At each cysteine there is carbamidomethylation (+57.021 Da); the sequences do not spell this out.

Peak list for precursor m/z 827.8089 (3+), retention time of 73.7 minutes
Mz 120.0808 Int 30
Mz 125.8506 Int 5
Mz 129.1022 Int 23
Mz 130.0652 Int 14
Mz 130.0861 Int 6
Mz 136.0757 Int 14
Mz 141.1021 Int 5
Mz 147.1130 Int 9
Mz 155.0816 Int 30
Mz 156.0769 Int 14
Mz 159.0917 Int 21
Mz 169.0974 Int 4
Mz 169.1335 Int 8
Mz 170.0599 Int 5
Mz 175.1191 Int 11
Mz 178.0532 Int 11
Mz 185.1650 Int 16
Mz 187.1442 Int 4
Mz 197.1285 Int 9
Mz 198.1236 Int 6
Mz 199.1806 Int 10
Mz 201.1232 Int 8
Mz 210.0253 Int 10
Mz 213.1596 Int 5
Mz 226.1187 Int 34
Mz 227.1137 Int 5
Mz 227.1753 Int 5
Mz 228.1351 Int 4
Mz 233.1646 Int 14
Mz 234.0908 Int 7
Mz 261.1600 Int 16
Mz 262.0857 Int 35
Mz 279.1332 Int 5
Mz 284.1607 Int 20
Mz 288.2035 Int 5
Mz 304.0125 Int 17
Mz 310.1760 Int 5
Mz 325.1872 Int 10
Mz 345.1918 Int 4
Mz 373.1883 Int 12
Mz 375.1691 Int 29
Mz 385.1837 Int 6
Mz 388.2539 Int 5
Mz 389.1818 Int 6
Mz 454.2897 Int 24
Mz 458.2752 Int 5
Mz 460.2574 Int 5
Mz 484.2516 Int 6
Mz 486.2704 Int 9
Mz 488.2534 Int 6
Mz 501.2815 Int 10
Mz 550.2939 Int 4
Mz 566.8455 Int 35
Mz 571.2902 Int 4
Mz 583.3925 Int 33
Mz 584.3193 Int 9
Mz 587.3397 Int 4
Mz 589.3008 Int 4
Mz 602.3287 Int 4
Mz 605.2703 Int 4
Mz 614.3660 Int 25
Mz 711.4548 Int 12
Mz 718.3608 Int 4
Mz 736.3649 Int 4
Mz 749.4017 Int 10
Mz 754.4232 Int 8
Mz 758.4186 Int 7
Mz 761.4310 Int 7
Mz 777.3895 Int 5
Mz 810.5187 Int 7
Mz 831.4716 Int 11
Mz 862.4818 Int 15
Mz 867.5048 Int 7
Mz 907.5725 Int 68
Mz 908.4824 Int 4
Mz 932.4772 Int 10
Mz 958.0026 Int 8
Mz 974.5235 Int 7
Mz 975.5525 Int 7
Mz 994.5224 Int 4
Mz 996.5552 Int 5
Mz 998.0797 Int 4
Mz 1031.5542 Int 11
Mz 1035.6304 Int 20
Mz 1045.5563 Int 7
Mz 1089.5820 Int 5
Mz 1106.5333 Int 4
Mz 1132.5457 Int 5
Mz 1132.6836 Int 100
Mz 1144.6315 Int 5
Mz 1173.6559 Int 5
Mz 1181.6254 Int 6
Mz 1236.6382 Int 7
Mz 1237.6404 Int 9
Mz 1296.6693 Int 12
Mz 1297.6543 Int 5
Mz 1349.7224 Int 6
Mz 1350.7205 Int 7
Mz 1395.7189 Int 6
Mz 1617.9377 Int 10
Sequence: TCLITFKPGAFIPGAPVQPVVLR (prob. 0.99)
Elemental formula: C117H189N29O28S; Backbone bonds with an ion: 16 of 22; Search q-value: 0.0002; Source protein: Lysophosphatidylcholine acyltransferase 1 (LPCAT1, Q8NF37); Location: 215-237; Protein's organism: Homo sapiens; Precursor neutral mass: 2480.405 Da; Order not shown by the fragments: T1-C2, P8-A10, G14-A15, P19-V21
Ions assigned: 120.0808: Imm-F, 141.1021: int. AP-CO, 155.0816: int. PG, 169.0974: int. AP, 169.1335: int. PV-CO, 175.1191: y1, 185.1650: int. VL-CO, 197.1285: int. PV, 198.1236: int. QP-CO, 199.1806: int. LI-CO, 213.1596: int. VL, 226.1187: int. QP, 227.1753: int. LI, 228.1351: int. VQ, 233.1646: int. FI-CO, 234.0908: a2, 261.1600: int. FI, 262.0857: b2, 288.2035: y2, 325.1872: int. PVQ, 373.1883: int. PGAF, 375.1691: b3, 454.2897: y8^2, 460.2574: a4, 486.2704: int. PGAFI, 488.2534: b4, 550.2939: int. PGAPVQ, 566.8455: y11^2, 571.2902: b5-H2O, 583.3925: y5, 589.3008: b5, 711.4548: y6, 718.3608: b6-H2O, 736.3649: b6, 810.5187: y7, 907.5725: y8, 1035.6304: y10, 1089.5820: b10, 1132.6836: y11, 1236.6382: b11, 1237.6404: b11 isotope, 1349.7224: b12, 1350.7205: b12 isotope, 1617.9377: y16

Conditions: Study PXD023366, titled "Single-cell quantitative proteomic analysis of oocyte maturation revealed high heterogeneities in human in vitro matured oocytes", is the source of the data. The biological material was derived from Homo sapiens. Experimental condition: material: oocyte (single cell); time: germinal vesicle stage; treatment: none (immature). Digestion enzyme: trypsin. The instrument was Q Exactive HF, and the fragmentation method was HCD.